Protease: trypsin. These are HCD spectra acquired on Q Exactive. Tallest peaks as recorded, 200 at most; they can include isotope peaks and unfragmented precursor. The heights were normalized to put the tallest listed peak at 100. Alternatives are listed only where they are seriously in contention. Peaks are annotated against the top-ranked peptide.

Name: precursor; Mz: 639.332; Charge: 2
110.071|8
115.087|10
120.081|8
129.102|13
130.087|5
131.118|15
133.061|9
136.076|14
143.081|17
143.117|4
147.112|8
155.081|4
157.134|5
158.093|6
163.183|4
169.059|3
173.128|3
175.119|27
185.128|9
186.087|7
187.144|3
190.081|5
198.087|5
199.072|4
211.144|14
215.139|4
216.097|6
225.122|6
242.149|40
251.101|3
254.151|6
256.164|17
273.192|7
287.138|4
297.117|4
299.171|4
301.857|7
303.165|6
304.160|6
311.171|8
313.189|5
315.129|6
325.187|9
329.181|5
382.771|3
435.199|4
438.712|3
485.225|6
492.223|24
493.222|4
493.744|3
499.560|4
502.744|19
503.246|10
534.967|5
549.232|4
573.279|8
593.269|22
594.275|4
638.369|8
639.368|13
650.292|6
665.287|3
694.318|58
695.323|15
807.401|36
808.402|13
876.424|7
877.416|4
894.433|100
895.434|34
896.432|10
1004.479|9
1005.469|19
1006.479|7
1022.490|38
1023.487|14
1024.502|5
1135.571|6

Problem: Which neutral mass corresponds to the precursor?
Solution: (m/z − 1.00728) × 2 = 1276.649 Da.

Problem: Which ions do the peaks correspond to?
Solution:
ion	m/z
y_1 +R	175.119
y_2 +E	304.160
y_3 +M	435.199
y_4 +G	492.223
y_5 +T	593.269
y_6 +T	694.318
y_7 +L	807.401
y_8 +S	894.433
y_9 +Q	1022.490
y_10 +L	1135.571
b_2 +AA	143.081
b_3 +L	256.164
y_1-NH3	158.093
y_2-NH3	287.138
y_8-H2O	876.424
y_8-NH3	877.416
y_8-H2O++	438.712
y_9-H2O	1004.479
y_9-NH3	1005.469
y_9-H2O++	502.744
a_2	115.087
int. AL-CO	157.134
int. AL	185.128
int. LT-CO	187.144
int. QS-H2O	198.087
int. LT	215.139
int. QS	216.097
int. LQ	242.149
int. LQS-H2O	311.171
int. LQS	329.181
y_4 M+1	493.222
y_9-H2O++ M+1	503.246
y_5 M+1	594.275
y_6 M+1	695.323
y_7 M+1	808.402
y_8 M+1	895.434
y_8 M+2	896.432
y_9-NH3 M+1	1006.479
y_9 M+1	1023.487

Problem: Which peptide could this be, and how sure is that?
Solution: AALQSLTTGMER
Probability correct: 99%
Competing matches: none close

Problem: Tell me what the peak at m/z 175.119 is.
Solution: The ion observed at m/z 175.119 is y_1. It represents the last residue (R), charge 1+.

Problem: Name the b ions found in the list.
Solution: b2 and b3.

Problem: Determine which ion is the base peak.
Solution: m/z 894.433 is identified as y_8, representing the last 8 residues (SLTTGMER), charge 1+.

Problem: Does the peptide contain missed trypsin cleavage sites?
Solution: There are none.